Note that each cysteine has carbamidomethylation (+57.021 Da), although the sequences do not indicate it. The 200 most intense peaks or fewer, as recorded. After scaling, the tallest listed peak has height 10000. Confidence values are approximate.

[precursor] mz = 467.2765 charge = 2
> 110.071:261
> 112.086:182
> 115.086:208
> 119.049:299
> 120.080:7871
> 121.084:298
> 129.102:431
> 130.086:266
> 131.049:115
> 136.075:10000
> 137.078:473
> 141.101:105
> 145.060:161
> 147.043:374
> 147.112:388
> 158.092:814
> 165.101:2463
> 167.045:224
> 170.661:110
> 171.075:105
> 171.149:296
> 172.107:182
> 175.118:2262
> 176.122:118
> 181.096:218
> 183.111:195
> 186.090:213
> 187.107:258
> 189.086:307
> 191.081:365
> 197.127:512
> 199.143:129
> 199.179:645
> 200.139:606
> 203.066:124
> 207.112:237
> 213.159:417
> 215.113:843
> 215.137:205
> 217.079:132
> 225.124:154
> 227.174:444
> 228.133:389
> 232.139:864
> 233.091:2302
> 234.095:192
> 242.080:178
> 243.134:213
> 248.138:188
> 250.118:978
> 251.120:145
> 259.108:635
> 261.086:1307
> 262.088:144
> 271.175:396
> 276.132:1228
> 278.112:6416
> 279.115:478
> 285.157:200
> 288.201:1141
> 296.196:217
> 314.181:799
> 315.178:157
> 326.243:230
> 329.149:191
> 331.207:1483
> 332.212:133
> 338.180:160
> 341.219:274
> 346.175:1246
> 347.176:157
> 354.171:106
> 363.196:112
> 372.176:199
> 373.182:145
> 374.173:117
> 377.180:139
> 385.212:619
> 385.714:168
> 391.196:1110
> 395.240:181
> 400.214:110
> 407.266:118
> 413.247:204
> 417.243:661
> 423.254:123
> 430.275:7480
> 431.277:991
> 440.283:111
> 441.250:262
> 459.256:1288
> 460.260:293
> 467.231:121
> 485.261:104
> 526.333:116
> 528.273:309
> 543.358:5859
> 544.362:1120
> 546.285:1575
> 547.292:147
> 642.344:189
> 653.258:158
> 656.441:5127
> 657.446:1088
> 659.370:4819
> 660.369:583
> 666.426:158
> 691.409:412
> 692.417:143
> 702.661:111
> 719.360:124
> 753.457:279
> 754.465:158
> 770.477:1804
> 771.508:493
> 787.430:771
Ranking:
- YNLIVVGR	secure
Modifications: none
Chemical formula: C43H72N12O11
Matched intensity: 58%
Observed mass: 932.538 Da
Peak labels: {"112.09": "immonium R-NH3", "136.08": "immonium Y", "137.08": "immonium Y isotope", "158.09": "y1-NH3", "171.15": "VV-CO internal", "175.12": "y1", "176.12": "y1 isotope", "199.14": "VV internal", "199.18": "LI-CO internal", "200.14": "NL-CO internal", "213.16": "IV internal", "215.11": "y2-NH3", "227.17": "LI internal", "228.13": "NL internal", "232.14": "y2", "250.12": "a2", "251.12": "a2 isotope", "261.09": "b2-NH3", "262.09": "b2-NH3 isotope", "278.11": "b2", "279.12": "b2 isotope", "314.18": "y3-NH3", "326.24": "LIV internal", "331.21": "y3", "332.21": "y3 isotope", "341.22": "NLI internal", "374.17": "b3-NH3", "391.20": "b3", "413.25": "y4-NH3", "430.28": "y4", "431.28": "y4 isotope", "440.28": "NLIV internal", "526.33": "y5-NH3", "543.36": "y5", "544.36": "y5 isotope", "656.44": "y6", "657.45": "y6 isotope", "753.46": "y7-NH3", "754.47": "y7-NH3 isotope", "770.48": "y7"}

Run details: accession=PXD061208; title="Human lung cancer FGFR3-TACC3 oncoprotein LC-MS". Sample from Homo sapiens. Experimental condition: strain: A549; material: cell lysate immunoprecipitate; genotype: FGFR3 overexpression; extract: anti-FLAG immunoprecipitation. The protease used was trypsin. Acquisition: HCD on Orbitrap Exploris 480.